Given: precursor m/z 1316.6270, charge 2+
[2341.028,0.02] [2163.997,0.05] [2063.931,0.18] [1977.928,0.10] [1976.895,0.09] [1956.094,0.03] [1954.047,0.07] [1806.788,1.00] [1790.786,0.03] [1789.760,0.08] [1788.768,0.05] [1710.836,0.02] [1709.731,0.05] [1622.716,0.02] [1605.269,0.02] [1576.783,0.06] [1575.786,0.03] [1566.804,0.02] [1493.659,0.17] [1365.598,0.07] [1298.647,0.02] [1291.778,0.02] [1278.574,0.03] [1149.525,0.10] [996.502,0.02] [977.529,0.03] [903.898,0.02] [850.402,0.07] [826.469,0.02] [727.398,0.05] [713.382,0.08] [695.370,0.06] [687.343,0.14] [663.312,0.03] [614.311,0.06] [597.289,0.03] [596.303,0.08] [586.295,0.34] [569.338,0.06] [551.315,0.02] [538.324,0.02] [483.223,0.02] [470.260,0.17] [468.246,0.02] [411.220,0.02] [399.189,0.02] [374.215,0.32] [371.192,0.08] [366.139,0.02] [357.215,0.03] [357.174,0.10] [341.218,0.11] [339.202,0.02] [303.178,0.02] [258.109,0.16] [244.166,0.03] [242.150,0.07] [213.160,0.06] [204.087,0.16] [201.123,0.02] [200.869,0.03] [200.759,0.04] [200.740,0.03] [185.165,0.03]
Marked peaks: 303.178 y2; 374.215 y3; 586.295 y5; 687.343 y6; 850.402 y7; 1149.525 y10; 1278.574 y11; 1365.598 y12; 1493.659 y14; 1622.716 y15; 1709.731 y16; 1806.788 y17; 903.898 y17 2+; 1976.895 y19; 2063.931 y20; 213.160 b2; 341.218 b3; 470.260 b4; 713.382 b7; 826.469 b8; 1788.768 y17-H2O; 1789.760 y17-NH3; 551.315 b5-H2O; 695.370 b7-H2O; 185.165 a2; 242.150 int. IQ; 258.109 int. QE; 357.174 int. QEV; 357.215 int. VSGL; 371.192 int. IQE
Shortlist:
  VIQEVSGLPSEGASEGNQYTPDAQR (very high, 99%)
PTMs: none; Precursor mass error: -0.7 ppm; Share of listed intensity explained: 74%; From protein: Actin filament-associated protein 1-like 2 (AFAP1L2, Q8N4X5); Position in protein: 265-289; Taxon: Homo sapiens; Order not fixed by the main ion series: V1-I2, G12-A13, G16-Q18, P21-D22, Q24-R25

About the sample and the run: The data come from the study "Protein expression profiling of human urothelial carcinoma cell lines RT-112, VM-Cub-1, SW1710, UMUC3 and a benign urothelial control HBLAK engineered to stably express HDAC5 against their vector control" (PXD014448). The sample derives from Homo sapiens. Cells lysed in urea/thiourea/CHAPS buffer, proteins stacked in acrylamide gel, in-gel trypsin digestion; label-free LC-MS on Ultimate 3000 RSLC with 2 h gradient and Q Exactive Plus, data-dependent top10; MaxQuant LFQ. The sample: strain: UM-UC-3; material: cultured cells; genotype: empty vector control; health: urothelial carcinoma; medium: DMEM GlutaMAX with 10% fetal calf serum. Proteolytic enzyme: trypsin. MS2 fragmentation method: HCD.